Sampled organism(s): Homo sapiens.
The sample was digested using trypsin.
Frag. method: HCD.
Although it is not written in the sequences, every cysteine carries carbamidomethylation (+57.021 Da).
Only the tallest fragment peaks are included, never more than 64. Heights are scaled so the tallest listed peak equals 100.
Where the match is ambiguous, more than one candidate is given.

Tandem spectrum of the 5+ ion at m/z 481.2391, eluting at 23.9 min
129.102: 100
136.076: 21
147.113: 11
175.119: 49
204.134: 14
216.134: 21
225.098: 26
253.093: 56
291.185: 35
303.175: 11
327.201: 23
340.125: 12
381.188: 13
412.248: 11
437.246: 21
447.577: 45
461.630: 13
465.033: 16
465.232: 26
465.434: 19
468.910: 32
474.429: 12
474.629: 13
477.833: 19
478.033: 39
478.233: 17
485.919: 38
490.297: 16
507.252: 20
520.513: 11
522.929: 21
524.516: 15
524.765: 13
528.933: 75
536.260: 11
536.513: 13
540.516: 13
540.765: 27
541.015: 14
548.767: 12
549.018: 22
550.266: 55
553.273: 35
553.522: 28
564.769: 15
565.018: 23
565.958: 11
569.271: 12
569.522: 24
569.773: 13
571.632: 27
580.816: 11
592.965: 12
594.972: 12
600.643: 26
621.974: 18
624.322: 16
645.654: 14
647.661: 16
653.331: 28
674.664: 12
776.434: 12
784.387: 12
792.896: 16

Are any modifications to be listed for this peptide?
Yes, oxidation on M11.

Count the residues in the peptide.
Its length is 19 residues.

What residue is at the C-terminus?
Arginine [R].

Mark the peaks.
* 175.119 = y1 +R
* 291.185 = y4 2+ +HLR
* 412.248 = y6 2+ +LE
* 490.297 = y7 2+ +R
* 327.201 = y7 3+
* 468.910 = y10 3+ +YM(+15.99)D
* 507.252 = y11 3+ +D
* 550.266 = y12 3+ +E
* 592.965 = y13 3+ +K
* 621.974 = y14 3+ +S
* 645.654 = y15 3+ +A
* 674.664 = y16 3+ +S
* 381.188 = b3 +KDH
* 216.134 = a2
* 477.833 = p-NH3 5+
* 340.125 = int DHS
* 136.076 = imm. Y
* 478.033 = p-NH3 5+ isotope
* 478.233 = p-NH3 5+ 2nd isotope

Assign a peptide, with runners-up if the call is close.
KDHSASKEDYM(+15.99)DRLEHLRR - very strong

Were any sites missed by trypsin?
Missed after K1, K7, R13 and R18; count 4.

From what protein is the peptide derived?
mRNA (2'-O-methyladenosine-N(6)-)-methyltransferase (PCIF1, Q9H4Z3), residues 325 to 343.

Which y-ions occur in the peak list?
y1, y4, y6, y7, y10, y11, y12, y13, y14, y15 and y16.